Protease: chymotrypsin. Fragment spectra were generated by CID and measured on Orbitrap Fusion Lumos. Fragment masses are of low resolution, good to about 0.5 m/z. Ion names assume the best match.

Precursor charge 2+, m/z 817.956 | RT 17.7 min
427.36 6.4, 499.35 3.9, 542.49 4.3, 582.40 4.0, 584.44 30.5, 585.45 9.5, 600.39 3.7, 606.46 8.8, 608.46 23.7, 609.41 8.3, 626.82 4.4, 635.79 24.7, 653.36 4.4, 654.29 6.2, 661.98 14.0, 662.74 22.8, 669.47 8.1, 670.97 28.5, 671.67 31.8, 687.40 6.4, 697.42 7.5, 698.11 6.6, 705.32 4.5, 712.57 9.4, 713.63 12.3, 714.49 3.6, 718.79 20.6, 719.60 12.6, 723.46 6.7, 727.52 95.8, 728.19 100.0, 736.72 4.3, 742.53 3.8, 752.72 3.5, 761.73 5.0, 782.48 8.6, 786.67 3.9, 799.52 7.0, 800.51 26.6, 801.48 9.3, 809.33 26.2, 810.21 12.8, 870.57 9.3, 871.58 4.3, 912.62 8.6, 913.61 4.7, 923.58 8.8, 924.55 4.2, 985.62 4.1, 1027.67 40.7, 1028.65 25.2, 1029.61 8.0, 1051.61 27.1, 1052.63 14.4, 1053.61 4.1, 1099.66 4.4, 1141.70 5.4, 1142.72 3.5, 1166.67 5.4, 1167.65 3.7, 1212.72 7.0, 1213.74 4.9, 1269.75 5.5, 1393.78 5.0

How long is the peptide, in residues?
Residues: 14.

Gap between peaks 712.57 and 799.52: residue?
Between the peaks lies a gap of 86.95, matching serine (S), for which the residue mass is 87.03.

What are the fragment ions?
584.44 (b5) | 585.45 (b5 13C) | 608.46 (y5) | 609.41 (y5 13C) | 670.97 (b12++) | 697.42 (y12++) | 712.57 (b6) | 723.46 (y6) | 727.52 (b13++) | 782.48 (b7-NH3) | 799.52 (b7) | 809.33 (parent-H2O++) | 912.62 (b8) | 913.61 (b8 13C) | 923.58 (y8) | 924.55 (y8 13C) | 1027.67 (b9) | 1028.65 (b9 13C) | 1051.61 (y9) | 1052.63 (y9 13C) | 1141.70 (b10) | 1142.72 (b10 13C) | 1166.67 (y10) | 1167.65 (y10 13C) | 1269.75 (b11) | 1393.78 (y12)

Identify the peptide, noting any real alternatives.
IKNLDKSIDNKALY
Probability correct: 0.99

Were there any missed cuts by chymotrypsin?
The missed-cleavage count is 2, with no cut after L4 and L13.

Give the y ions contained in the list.
y5, y6, y8, y9, y10 and y12.

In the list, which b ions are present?
b5, b6, b7, b8, b9, b10, b11, b12 and b13.

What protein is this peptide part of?
Polyadenylate-binding protein 1 (PABPC1, P11940), residues 103 to 116; the same sequence is also encoded elsewhere (other genes: 1).